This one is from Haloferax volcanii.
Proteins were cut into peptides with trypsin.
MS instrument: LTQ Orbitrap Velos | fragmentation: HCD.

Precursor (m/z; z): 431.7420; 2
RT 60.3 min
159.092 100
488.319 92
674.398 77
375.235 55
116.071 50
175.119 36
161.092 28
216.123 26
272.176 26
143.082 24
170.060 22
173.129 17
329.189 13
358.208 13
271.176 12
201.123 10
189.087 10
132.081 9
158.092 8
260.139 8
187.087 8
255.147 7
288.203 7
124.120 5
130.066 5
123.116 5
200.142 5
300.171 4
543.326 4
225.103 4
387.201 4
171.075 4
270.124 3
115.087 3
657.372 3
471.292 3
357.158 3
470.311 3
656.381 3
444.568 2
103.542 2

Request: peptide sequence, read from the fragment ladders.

The neutral mass of the precursor (m/z 431.7420, 2+) is 861.469 Da.

In the y series, reading runs from the C-terminus and begins at water plus a proton (19.018):
y1 175.119: +156.101 = R
y2 288.203: +113.084 = L/I
y3 375.235: +87.032 = S
y4 488.319: +113.084 = L/I
y5 674.398: +186.079 = W
What remains between the final y ion and the whole peptide (MH+)? 188.08 = a gap, perhaps G + M, or S + T

The steps fix {188.08}WLSLR, where a mass stands for residues that they leave open. Mass does not tell L from I, so L stands for either.

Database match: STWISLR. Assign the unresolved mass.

- ST: calculated 188.080, observed 188.08
Calculated mass 861.471 Da; observed 861.469 Da.

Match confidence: secure
Identified fragments:
175.119: y1
288.203: y2
375.235: y3
488.319: y4
674.398: y5
189.087: b2
158.092: y1-NH3
271.176: y2-NH3
358.208: y3-NH3
470.311: y4-H2O
471.292: y4-NH3
656.381: y5-H2O
657.372: y5-NH3
329.189: y5-NH3^2
171.075: b2-H2O
357.158: b3-H2O
161.092: a2
173.129: int IS-CO
201.123: int IS
272.176: int WI-CO
300.171: int WI
387.201: int WIS
159.092: W immonium